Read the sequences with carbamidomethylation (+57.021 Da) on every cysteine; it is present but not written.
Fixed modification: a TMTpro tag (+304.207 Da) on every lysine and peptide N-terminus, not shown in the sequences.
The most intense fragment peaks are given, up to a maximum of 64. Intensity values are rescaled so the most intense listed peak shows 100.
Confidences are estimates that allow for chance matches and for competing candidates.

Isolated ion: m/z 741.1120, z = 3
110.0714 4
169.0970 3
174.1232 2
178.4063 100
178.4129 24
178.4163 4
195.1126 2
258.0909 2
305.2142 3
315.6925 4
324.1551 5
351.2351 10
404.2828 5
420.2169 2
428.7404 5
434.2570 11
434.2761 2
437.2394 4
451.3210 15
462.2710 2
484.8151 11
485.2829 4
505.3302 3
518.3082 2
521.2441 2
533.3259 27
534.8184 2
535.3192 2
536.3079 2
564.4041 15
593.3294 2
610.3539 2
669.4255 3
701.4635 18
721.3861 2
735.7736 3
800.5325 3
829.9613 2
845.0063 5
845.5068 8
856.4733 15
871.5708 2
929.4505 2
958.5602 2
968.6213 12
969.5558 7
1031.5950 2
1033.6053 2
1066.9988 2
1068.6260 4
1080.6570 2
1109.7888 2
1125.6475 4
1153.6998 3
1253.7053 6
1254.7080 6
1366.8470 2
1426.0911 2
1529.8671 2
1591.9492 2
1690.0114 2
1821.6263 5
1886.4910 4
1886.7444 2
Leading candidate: EVPPELVGQPAVHLK (0.99)
Modifications: only the fixed ones
Chemical formula: C90[13C]14H171N21[15N]4O27
Theoretical neutral mass: 2220.3127 Da
Precursor error: +0.6 ppm
From protein: Calpain-1 catalytic subunit (CAPN1, P07384)
Protein positions: 447-461
Species: Homo sapiens
Neutral mass: 2220.314 Da
Order taken from the database: P4-E5
Ions assigned: 533.3259 = b(2); 701.4635 = y(3); 856.4733 = b(5); 451.3210 = y(1); 564.4041 = y(2); 968.6213 = y(6); 484.8151 = y(6)²⁺; 434.2570 = b(1); 351.2351 = y(3)²⁺; 845.5068 = y(13)²⁺ M+1; 969.5558 = b(6); 1254.7080 = b(9) M+1; 1253.7053 = b(9); 324.1551 = int. PPE; 845.0063 = y(13)²⁺; 1125.6475 = b(8); 437.2394 = int. PPEL; 110.0714 = Imm-H; 1068.6260 = b(7); 169.0970 = int. PA; 505.3302 = a(2); 800.5325 = y(4); 305.2142 = tag ion; 1153.6998 = y(8); 871.5708 = y(5); 536.3079 = int. PPELV; 195.1126 = int. PP; 593.3294 = int. PPELVG; 518.3082 = int. PAVHL; 1591.9492 = y(12)

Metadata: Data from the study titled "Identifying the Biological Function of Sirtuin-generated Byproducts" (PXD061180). Sample from Homo sapiens. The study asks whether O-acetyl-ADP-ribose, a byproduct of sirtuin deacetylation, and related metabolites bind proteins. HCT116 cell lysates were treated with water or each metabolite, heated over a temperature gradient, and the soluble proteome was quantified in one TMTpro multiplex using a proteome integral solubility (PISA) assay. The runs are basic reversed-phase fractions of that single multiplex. Sample conditions: strain: HCT116; material: cell lysate; extract: soluble fraction after 48-58 °C heat gradient; multiplexed treatments: water control, O-acetyl-ADP-ribose, ADP-ribose, nicotinamide, NAD, AMP (1 mM each). The digestion used trypsin. Run on Orbitrap Fusion Lumos, fragmented with HCD.